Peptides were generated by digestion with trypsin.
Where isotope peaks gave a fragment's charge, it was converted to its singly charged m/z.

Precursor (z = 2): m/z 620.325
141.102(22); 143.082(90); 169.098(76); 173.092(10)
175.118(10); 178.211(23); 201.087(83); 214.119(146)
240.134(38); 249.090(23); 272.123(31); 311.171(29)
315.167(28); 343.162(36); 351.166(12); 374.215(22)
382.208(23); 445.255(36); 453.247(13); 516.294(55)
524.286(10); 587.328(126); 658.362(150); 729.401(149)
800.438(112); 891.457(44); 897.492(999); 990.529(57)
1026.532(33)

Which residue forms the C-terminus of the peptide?
It is arginine (R).

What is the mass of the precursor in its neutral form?
From (m/z − 1.00728) × 2 we get 1238.635 Da.

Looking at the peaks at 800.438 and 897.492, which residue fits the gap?
Delta = 97.054; match: proline (P) (residue mass 97.053).

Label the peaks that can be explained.
175.118 [y1] | 374.215 [y3] | 445.255 [y4] | 516.294 [y5] | 587.328 [y6] | 658.362 [y7] | 729.401 [y8] | 800.438 [y9] | 897.492 [y10] | 1026.532 [y11] | 143.082 [b2] | 214.119 [b3] | 343.162 [b4] | 315.167 [a4] | 141.102 [int(PA-CO)] | 169.098 [int(PA)] | 173.092 [int(AE-CO)] | 201.087 [int(AE)] | 240.134 [int(PAA)] | 272.123 [int(AAE)] | 311.171 [int(PAAA)] | 382.208 [int(PAAAA)] | 453.247 [int(PAAAAA)]

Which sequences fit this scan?
AAAEPAAAAAAAQR (0.99)

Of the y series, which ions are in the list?
y1, y3, y4, y5, y6, y7, y8, y9, y10 and y11.

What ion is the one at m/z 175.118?
The peak at m/z 175.118 is y1: the last residue (R), charge 1+.